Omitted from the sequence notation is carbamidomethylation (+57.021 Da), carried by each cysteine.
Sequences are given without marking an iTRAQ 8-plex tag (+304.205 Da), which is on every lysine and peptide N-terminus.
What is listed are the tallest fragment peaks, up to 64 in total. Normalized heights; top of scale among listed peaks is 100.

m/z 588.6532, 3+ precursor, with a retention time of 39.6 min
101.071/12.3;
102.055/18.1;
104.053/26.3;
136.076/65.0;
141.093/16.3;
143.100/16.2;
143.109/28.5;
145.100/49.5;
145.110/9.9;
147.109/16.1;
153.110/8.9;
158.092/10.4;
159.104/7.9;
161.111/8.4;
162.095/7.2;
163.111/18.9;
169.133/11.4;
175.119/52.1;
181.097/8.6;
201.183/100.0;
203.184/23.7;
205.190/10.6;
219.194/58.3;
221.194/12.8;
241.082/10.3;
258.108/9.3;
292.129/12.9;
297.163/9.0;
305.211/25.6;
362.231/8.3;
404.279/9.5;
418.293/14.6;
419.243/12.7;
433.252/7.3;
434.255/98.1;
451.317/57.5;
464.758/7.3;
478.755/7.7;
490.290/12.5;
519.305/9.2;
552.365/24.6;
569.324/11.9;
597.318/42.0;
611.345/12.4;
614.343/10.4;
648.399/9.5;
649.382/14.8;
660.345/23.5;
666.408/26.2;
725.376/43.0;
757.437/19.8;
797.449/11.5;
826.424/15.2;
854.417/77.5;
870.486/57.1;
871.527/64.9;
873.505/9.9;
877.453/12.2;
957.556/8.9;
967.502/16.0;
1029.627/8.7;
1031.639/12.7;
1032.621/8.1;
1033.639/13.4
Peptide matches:
* EYQELMNTK (0.99)
Elemental formula: C63[13C]14H126N18[15N]2O24S
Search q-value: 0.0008
Protein: Keratin, type II cytoskeletal 5 (KRT5, P13647)
Location: 452-460
Taxon: Homo sapiens
Order not fixed by the main ion series: none
Annotation: 434.255 = b1; 854.417 = b4; 136.076 = Y immonium; 451.317 = y1; 725.376 = b3; 597.318 = b2; 104.053 = M immonium; 666.408 = y3; 305.211 = cleaved tag; 552.365 = y2; 102.055 = E immonium; 967.502 = b5; 826.424 = a4; 649.382 = y3-NH3; 101.071 = Q immonium; 569.324 = a2; 797.449 = y4; 648.399 = y3-H2O

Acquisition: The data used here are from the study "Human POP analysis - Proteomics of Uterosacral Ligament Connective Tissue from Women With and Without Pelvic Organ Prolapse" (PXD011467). Source organism: Homo sapiens. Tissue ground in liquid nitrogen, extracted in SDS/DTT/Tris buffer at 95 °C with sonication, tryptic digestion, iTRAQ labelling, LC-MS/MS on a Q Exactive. The sample: material: uterosacral ligament connective tissue. Digestion: trypsin. Data were collected on Q Exactive.